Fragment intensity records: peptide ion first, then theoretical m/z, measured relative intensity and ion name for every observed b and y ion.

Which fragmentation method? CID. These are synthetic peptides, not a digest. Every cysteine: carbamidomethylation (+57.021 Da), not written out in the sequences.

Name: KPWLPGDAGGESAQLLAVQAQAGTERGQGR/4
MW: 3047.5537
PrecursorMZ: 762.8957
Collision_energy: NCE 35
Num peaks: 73
226.1550 1 b(2)
287.1644 1 y(5)^2
397.7134 8 b(7)^2
402.2096 3 y(7)^2
412.2343 3 b(3)
417.2205 1 y(4)
430.7203 5 y(8)^2
433.2320 2 b(8)^2
453.2359 1 y(13)^3
461.7427 2 b(9)^2
466.2389 6 y(9)^2
476.9149 2 y(14)^3
514.6096 2 y(15)^3
525.3184 28 b(4)
530.2681 7 y(10)^2
552.3043 3 y(16)^3
554.7747 18 b(11)^2
565.7867 21 y(11)^2
573.3216 3 y(5)
594.9905 6 y(17)^3
598.2908 12 b(12)^2
618.6696 3 y(18)^3
622.3712 3 b(5)
629.8160 29 y(12)^2
633.8093 20 b(13)^2
647.6802 2 y(19)^3
679.3926 76 b(6)
690.6944 9 y(20)^3
697.8386 29 b(14)^2
702.3641 6 y(6)
709.7015 7 y(21)^3
714.8688 100 y(14)^2
728.7087 9 y(22)^3
752.3878 9 y(23)^3
754.3806 30 b(15)^2
771.4108 49 y(15)^2
790.7300 3 y(24)^3
794.4196 7 b(7)
803.4119 2 y(7)
809.7372 2 y(25)^3
810.9227 18 b(16)^2
827.9528 64 y(16)^2
842.0881 8 y(26)^3
846.4412 19 b(17)^2
860.4333 3 y(8)
865.4567 9 b(8)
878.1208 2 b(26)^3
879.7828 6 y(27)^3
891.9821 74 y(17)^2
895.9754 5 b(18)^2
897.1279 3 b(27)^3
922.4781 7 b(9)
927.5007 28 y(18)^2
931.4704 3 y(9)
939.8141 3 b(28)^3
941.8093 5 y(28)^3
958.8213 3 b(29)^3
960.0047 5 b(19)^2
971.0167 31 y(19)^2
974.1602 3 y(29)^3
979.4996 4 b(10)
995.5233 6 b(20)^2
1035.5380 6 y(20)^2
1059.5291 3 y(10)
1064.0487 6 y(21)^2
1092.5594 5 y(22)^2
1095.0712 8 b(22)^2
1108.5422 7 b(11)
1123.5818 2 b(23)^2
1195.5742 1 b(12)
1238.6270 1 b(25)^2
1266.6113 5 b(13)
1394.6699 2 b(14)

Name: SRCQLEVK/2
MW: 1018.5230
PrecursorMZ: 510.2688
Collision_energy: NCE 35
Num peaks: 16
147.1128 4 y(1)
244.1404 2 b(2)
246.1812 28 y(2)
375.2238 2 y(3)
387.6818 4 b(6)^2
388.7022 2 y(6)^2
404.1711 3 b(3)
437.2160 3 b(7)^2
466.7527 4 y(7)^2
488.3079 16 y(4)
532.2296 4 b(4)
616.3665 2 y(5)
645.3137 10 b(5)
774.3563 100 b(6)
776.3971 6 y(6)
873.4247 41 b(7)

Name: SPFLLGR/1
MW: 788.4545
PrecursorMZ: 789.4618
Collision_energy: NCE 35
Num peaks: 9
232.1404 4 y(2)
332.1605 86 b(3)
345.2245 10 y(3)
445.2445 100 b(4)
458.3085 41 y(4)
558.3286 72 b(5)
605.3770 97 y(5)
615.3501 20 b(6)
702.4297 17 y(6)

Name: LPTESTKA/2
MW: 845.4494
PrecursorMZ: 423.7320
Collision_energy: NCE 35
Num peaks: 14
211.1441 12 b(2)
312.1918 2 b(3)
318.6636 6 y(6)^2
319.1976 2 y(3)
367.1900 100 y(7)^2
379.2082 7 b(7)^2
406.2296 14 y(4)
441.2344 3 b(4)
528.2664 1 b(5)
535.2722 5 y(5)
629.3141 5 b(6)
636.3199 30 y(6)
733.3727 17 y(7)
757.4091 4 b(7)

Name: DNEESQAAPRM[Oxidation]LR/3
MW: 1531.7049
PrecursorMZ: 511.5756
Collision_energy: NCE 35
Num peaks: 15
230.0771 14 b(2)
344.6998 22 y(5)^2
359.1198 9 b(3)
380.2184 29 y(6)^2
415.7369 21 y(7)^2
435.2384 7 y(3)
479.7662 12 y(8)^2
488.1623 9 b(4)
523.2822 65 y(9)^2
575.1943 1 b(5)
587.8035 81 y(10)^2
652.3248 100 y(11)^2
703.2529 1 b(6)
709.3463 1 y(12)^2
774.2900 2 b(7)

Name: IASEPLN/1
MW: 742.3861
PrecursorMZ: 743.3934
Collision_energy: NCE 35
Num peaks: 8
246.1448 3 y(2)
343.1976 100 y(3)
401.2031 4 b(4)
472.2402 4 y(4)
498.2558 4 b(5)
559.2722 11 y(5)
611.3399 28 b(6)
630.3093 3 y(6)

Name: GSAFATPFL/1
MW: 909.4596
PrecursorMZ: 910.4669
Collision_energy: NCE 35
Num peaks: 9
279.1703 3 y(2)
376.2231 66 y(3)
477.2708 34 y(4)
535.2511 100 b(6)
548.3079 6 y(5)
632.3038 4 b(7)
695.3763 9 y(6)
766.4134 9 y(7)
779.3723 31 b(8)

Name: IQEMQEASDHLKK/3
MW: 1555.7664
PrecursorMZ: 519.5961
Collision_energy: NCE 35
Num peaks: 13
242.1499 10 b(2)
263.1790 2 y(4)^2
371.1925 2 b(3)
399.7271 3 y(7)^2
502.2330 4 b(4)
525.3508 2 y(4)
585.2482 3 b(10)^2
593.7979 5 y(10)^2
640.3777 4 y(5)
658.3192 100 y(11)^2
705.8377 3 b(12)^2
722.3484 13 y(12)^2
727.4097 2 y(6)

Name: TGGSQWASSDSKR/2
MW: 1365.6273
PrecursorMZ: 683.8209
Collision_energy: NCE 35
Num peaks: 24
303.1299 6 b(4)
340.1721 1 y(6)^2
375.6907 2 y(7)^2
390.2459 37 y(3)
431.1885 6 b(5)
468.7303 1 y(8)^2
505.2729 12 y(4)
576.2756 22 y(10)^2
592.3049 28 y(5)
596.7651 7 b(12)^2
604.7864 43 y(11)^2
617.2678 23 b(6)
633.2971 16 y(12)^2
679.3369 16 y(6)
688.3049 2 b(7)
750.3741 100 y(7)
775.3369 3 b(8)
862.3690 2 b(9)
936.4534 72 y(8)
977.3959 17 b(10)
1064.5120 7 y(9)
1151.5439 2 y(10)
1192.5229 3 b(12)
1208.5654 1 y(11)

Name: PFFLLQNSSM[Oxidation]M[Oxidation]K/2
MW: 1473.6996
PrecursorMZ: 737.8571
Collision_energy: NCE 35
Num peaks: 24
245.1284 20 b(2)
294.1482 6 y(2)
392.1969 47 b(3)
429.1782 2 y(7)^2
441.1836 9 y(3)
485.7202 3 y(8)^2
505.2809 44 b(4)
528.2156 26 y(4)
542.2623 2 y(9)^2
615.2477 36 y(5)
618.3650 47 b(5)
689.3307 6 y(11)^2
729.2906 100 y(6)
746.4236 15 b(6)
857.3492 67 y(7)
860.4665 11 b(7)
947.4985 52 b(8)
970.4332 68 y(8)
1034.5305 8 b(9)
1083.5173 29 y(9)
1181.5659 6 b(10)
1230.5857 32 y(10)
1328.6013 9 b(11)
1377.6542 2 y(11)

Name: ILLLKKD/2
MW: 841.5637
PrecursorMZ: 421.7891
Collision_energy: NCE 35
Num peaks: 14
134.0448 1 y(1)
227.1754 36 b(2)
262.1397 8 y(2)
308.7050 13 y(5)^2
340.2595 9 b(3)
355.2704 9 b(6)^2
365.2471 21 y(6)^2
390.2347 9 y(3)
453.3435 2 b(4)
503.3188 21 y(4)
581.4385 1 b(5)
616.4028 100 y(5)
709.5334 4 b(6)
729.4869 12 y(6)

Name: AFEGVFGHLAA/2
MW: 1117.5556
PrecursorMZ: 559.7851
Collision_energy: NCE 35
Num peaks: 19
219.1128 5 b(2)
348.1554 3 b(3)
405.1768 2 b(4)
411.2350 2 y(4)
450.7323 4 y(9)^2
468.2565 11 y(5)
479.7427 12 b(9)^2
504.2453 13 b(5)
515.2612 100 b(10)^2
524.2665 8 y(10)^2
615.3250 22 y(6)
651.3137 7 b(6)
708.3351 1 b(7)
714.3933 2 y(7)
771.4148 10 y(8)
845.3940 2 b(8)
900.4574 9 y(9)
958.4781 8 b(9)
1029.5153 3 b(10)

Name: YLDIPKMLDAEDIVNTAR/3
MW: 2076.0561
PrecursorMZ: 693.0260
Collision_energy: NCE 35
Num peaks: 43
246.1561 6 y(2)
277.1547 10 b(2)
337.2032 2 y(6)^2
347.2037 7 y(3)
392.1816 18 b(3)
394.7167 3 y(7)^2
431.2306 4 b(7)^2
459.2380 2 y(8)^2
461.2467 61 y(4)
494.7565 3 y(9)^2
505.2657 23 b(4)
545.2861 9 b(9)^2
552.2700 10 y(10)^2
560.3151 100 y(5)
580.8046 7 b(10)^2
602.3184 3 b(5)
608.8120 7 y(11)^2
645.3259 34 b(11)^2
673.3992 20 y(6)
674.3323 14 y(12)^2
702.8394 62 b(12)^2
730.4134 5 b(6)
738.3798 3 y(13)^2
759.3815 91 b(13)^2
786.9061 27 y(14)^2
788.4261 34 y(7)
808.9156 65 b(14)^2
843.4482 6 y(15)^2
861.4539 5 b(7)
865.9371 10 b(15)^2
900.9617 39 y(16)^2
916.4609 46 b(16)^2
917.4687 20 y(8)
951.9795 11 b(17)^2
957.5037 3 y(17)^2
974.5380 7 b(8)
988.5058 3 y(9)
1089.5649 5 b(9)
1103.5327 3 y(10)
1160.6021 6 b(10)
1289.6447 4 b(11)
1404.6715 10 b(12)
1517.7556 1 b(13)